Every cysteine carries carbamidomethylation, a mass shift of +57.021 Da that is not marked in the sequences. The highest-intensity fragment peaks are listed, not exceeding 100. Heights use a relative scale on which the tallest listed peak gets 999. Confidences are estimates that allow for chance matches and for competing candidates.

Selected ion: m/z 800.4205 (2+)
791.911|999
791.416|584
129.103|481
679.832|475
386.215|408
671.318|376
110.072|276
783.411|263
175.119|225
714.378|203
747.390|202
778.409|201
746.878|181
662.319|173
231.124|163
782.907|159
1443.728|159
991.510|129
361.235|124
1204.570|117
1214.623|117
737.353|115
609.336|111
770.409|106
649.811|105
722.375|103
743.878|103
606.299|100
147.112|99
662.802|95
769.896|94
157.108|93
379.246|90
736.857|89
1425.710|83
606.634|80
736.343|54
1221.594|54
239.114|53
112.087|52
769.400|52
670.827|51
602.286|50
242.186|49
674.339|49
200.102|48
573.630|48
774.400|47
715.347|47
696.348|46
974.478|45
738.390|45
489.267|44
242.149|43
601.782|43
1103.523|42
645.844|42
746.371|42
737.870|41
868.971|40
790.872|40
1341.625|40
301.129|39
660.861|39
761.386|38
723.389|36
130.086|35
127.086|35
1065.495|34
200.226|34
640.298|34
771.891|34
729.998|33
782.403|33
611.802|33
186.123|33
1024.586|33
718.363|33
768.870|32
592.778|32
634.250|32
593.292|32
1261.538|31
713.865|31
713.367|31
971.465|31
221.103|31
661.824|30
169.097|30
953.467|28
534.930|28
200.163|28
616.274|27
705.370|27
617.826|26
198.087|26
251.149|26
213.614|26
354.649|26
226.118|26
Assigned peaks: y1 (175.119) | y4 (386.215) | y9 (991.510) | y11 (1221.594) | y12(2+) (679.832) | y13(2+) (743.878) | b2 (242.186) | b3 (379.246) | b5 (609.336) | b6 (723.389) | b10 (1214.623) | b13 (1425.710) | b13(2+) (713.367) | y1-18 (157.108) | y9-17 (974.478) | y10-17 (1103.523) | y11-17 (1204.570) | y11-18(2+) (602.286) | y12-17 (1341.625) | y12-18(2+) (670.827) | y12-17(2+) (671.318) | b3-18 (361.235) | b6-18 (705.370) | b8-18 (953.467) | parent-18(2+) (791.416) | parent-17(2+) (791.911) | HT-18 internal (221.103) | HT internal (239.114) | immonium H (110.072) | immonium R-17 (112.087) | b13(2+)+i (713.865)
Candidates, best first:
- LKHTENTFSRPGGR (99%)
Modifications: none
Formula: C68H110N24O21
Theoretical neutral mass: 1598.8277 Da
Error: -0.8 ppm
Bond coverage: 7 of 13
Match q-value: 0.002
Protein: Caldesmon (CALD1, Q05682)
Residues: 503-516
Species: Homo sapiens
Precursor neutral mass: 1598.826 Da

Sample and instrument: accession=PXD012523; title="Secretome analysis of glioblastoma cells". Origin (species): Homo sapiens. Experimental condition: strain: LN308 glioblastoma cell line; material: conditioned medium (secretome); medium: serum-free DMEM; extract: ethanol-precipitated proteins, tryptic digest. The sample was digested using trypsin. The spectra come from Q Exactive, and fragmentation was by HCD.